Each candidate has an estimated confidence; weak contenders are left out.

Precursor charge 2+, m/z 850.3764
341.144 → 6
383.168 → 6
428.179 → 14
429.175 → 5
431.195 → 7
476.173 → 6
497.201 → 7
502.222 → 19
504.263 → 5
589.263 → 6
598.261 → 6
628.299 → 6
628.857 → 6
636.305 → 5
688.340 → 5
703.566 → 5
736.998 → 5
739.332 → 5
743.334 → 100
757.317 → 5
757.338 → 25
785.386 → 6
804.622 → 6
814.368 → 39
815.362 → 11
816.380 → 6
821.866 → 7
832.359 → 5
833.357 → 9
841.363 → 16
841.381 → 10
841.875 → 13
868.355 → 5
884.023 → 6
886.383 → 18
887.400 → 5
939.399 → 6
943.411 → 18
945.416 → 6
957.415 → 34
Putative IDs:
1. GPGESSELEAPGSPDDR, very high, 99%
Mods: none
Elemental formula: C68H106N20O31
Bond coverage: 8 of 16
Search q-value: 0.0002
Measured neutral mass: 1698.738 Da
Residues whose order the peaks leave open: P2-E4, S6-L8, P11-G12, P14-R17
Labelled peaks: 743.33 y7; 814.37 y8; 957.42 b10; 757.34 b8; 502.22 y4; 886.38 b9; 943.41 y9; 841.36 precursor-H2O++; 428.18 b5; 497.20 b6-H2O; 821.87 y16++; 341.14 b4; 589.26 y5; 939.40 b10-H2O; 739.33 b8-H2O

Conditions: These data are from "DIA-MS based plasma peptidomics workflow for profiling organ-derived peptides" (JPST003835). Sample from Mus musculus. Sample conditions: material: kidney; extract: endogenous peptide extract. The peptides were not produced by a protease digestion step. Acquisition instrument: timsTOF HT.